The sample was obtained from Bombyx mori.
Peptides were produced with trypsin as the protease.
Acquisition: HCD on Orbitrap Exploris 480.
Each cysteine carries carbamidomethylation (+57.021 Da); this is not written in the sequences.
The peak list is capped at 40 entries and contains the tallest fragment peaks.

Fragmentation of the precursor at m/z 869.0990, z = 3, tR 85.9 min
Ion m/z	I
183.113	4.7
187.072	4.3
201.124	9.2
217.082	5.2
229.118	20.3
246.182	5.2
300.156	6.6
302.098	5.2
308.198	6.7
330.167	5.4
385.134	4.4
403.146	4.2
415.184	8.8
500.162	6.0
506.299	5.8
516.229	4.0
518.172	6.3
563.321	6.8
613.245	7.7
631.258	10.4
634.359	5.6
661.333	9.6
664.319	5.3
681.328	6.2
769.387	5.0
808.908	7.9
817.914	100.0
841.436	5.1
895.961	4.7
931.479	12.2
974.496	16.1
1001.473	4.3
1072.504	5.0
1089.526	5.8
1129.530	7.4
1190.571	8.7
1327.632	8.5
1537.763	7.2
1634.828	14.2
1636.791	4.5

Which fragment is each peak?
int. DA (187.072); a(2) (201.124); int. SE (217.082); b(2) (229.118); y(2) (246.182); b(3) (300.156); int. DAD (302.098); int. PPI (308.198); int. SEI (330.167); int. ADSE (403.146); b(4) (415.184); y(4) (506.299); y(5) (563.321); b(6)-H2O (613.245); b(6) (631.258); y(6) (634.359); int. PPIHTD (661.333); y(13)^2+ (664.319); y(15)^2+ (769.387); y(16)-H2O^2+ (808.908); y(16)^2+ (817.914); y(18)^2+ (895.961); y(19)^2+ (931.479); y(10) (974.496); y(11)-NH3 (1072.504); y(11) (1089.526); y(12) (1190.571); y(13) (1327.632); y(15) (1537.763); y(16) (1634.828)

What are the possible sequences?
LDADSEIAGVPPIHTDGPGEAGPYVK
Match confidence: high, 99%

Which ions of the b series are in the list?
b2, b3, b4 and b6.